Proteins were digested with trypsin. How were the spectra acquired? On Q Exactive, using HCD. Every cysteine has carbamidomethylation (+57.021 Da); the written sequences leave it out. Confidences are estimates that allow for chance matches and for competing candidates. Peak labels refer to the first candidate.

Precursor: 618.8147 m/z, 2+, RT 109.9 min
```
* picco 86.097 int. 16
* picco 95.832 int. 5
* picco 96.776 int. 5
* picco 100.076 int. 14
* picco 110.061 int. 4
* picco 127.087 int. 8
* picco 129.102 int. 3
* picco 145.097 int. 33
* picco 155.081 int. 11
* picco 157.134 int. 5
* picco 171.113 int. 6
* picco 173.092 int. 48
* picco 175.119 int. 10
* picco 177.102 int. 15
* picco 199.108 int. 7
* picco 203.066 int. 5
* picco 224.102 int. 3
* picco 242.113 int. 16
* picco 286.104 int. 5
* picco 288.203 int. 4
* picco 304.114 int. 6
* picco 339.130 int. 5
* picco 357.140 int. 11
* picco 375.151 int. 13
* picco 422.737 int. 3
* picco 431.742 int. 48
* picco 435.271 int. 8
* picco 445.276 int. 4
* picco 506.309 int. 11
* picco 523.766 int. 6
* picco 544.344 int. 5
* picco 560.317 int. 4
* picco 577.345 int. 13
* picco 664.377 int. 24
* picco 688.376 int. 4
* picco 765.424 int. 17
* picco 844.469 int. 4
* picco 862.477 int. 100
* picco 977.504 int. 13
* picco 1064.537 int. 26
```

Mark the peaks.
175.119 → y1
288.203 → y2
435.271 → y3
506.309 → y4
577.345 → y5
664.377 → y6
765.424 → y7
862.477 → y8
431.742 → y8^2
977.504 → y9
1064.537 → y10
173.092 → b2
375.151 → b4
560.317 → y5-NH3
844.469 → y8-H2O
422.737 → y8-H2O^2
523.766 → y10-H2O^2
155.081 → b2-H2O
242.113 → b3-H2O
357.140 → b4-H2O
145.097 → a2
171.113 → internal-PT-CO
199.108 → internal-PT
203.066 → internal-SD
286.104 → internal-TSD-H2O
304.114 → internal-TSD
86.097 → L/I immonium

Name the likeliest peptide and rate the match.
ATSDPTSAAFLR
Confidence in the match: 0.99
Could also be: none